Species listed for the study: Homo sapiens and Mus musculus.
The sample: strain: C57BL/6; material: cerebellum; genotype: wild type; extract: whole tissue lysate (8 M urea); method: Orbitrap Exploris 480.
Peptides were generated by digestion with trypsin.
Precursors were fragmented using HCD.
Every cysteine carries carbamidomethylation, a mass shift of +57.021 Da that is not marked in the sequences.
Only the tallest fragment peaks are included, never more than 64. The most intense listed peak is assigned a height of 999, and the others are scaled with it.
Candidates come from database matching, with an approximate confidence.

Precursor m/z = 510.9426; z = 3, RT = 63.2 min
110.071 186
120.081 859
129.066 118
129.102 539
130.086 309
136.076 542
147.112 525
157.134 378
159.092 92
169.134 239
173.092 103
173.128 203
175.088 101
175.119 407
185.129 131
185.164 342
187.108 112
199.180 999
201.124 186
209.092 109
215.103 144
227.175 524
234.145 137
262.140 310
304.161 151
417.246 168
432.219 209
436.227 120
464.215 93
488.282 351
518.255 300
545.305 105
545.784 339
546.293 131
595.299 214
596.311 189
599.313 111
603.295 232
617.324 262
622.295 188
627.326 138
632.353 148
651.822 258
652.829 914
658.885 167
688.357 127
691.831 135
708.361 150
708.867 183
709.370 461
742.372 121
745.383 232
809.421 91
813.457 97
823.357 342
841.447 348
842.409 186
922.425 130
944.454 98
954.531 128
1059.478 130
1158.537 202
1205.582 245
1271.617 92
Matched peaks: 199.180: a2, 652.829: y10++, 129.102: y1-H2O, 147.112: y1, 227.175: b2, 709.370: y11++, 545.784: y8++, 262.140: y2, 130.086: y1-NH3, 1205.582: y9, 603.295: y9++, 464.215: y3, 159.092: immonium W
Possible sequences:
- ILVDLERLDW[+15.9949]DK | high, 90%
Mods: oxidation on W10
Elemental formula: C69H111N17O22
Calculated monoisotopic mass: 1529.8090 Da
Precursor error: -1.9 ppm
Intensity explained: 35%
Bonds covered: 7 of 11
Protein match: Glycogen phosphorylase, muscle form (Pygm, Q9WUB3)
Species: Mus musculus
Residues whose order the peaks leave open: L5-D9